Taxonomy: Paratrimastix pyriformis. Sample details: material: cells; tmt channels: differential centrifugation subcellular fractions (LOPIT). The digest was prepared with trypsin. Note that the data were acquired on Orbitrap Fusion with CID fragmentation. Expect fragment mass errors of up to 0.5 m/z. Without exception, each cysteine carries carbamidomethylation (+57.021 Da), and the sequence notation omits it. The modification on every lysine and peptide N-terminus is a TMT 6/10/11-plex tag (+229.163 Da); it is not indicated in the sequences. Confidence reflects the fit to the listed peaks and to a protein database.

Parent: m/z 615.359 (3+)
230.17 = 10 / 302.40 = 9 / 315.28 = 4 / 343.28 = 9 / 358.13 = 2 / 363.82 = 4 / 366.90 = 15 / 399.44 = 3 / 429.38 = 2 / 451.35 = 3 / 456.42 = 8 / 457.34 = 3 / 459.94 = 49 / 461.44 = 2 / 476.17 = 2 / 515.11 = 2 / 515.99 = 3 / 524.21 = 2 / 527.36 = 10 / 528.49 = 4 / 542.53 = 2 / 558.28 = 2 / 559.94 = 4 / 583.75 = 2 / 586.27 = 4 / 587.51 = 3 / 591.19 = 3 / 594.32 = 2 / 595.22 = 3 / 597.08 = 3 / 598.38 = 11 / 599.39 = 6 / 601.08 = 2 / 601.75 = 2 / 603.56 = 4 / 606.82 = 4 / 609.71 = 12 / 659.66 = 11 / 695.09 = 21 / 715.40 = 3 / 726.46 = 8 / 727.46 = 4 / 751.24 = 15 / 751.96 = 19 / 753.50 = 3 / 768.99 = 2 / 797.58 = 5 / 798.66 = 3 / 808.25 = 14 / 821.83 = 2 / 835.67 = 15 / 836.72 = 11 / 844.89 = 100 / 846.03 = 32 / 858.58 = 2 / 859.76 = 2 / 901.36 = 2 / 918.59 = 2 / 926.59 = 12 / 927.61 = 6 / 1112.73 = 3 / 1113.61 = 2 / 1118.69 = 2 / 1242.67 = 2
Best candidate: LLAAQAEGEEAKR
Certainty: secure, 99%
Modifications: only the fixed ones
Chemical formula: C74[13C]8H140N20[15N]2O25
Calculated mass: 1843.0569 Da
Cleavages seen: 10 of 12
Protein match: tRNA (Guanine-N(7)-)-methyltransferase subunit TRM82 (PAPYR_9392, A0ABQ8U8L1)
Residues: 613-625
Taxon: Paratrimastix pyriformis
Neutral mass: 1843.055 Da
Ion assignments: 302.40 (y(3)^2+), 315.28 (a(1)), 343.28 (b(1)), 366.90 (y(4)^2+), 399.44 (b(6)^2+), 456.42 (b(2)), 457.34 (b(2) iso1), 459.94 (y(6)^2+), 527.36 (b(3)), 528.49 (b(3) iso1), 559.94 (y(8)^2+), 598.38 (b(4)), 599.39 (b(4) iso1), 603.56 (y(3)), 609.71 (prec-H2O^3+), 659.66 (y(10)^2+), 695.09 (y(11)^2+), 715.40 (y(4)-NH3), 726.46 (b(5)), 727.46 (b(5) iso1), 751.24 (y(12)^2+), 797.58 (b(6)), 798.66 (b(6) iso1), 835.67 (b(12)^2+), 918.59 (y(6)), 926.59 (b(7)), 927.61 (b(7) iso1), 1112.73 (b(9)), 1113.61 (b(9) iso1), 1118.69 (y(8))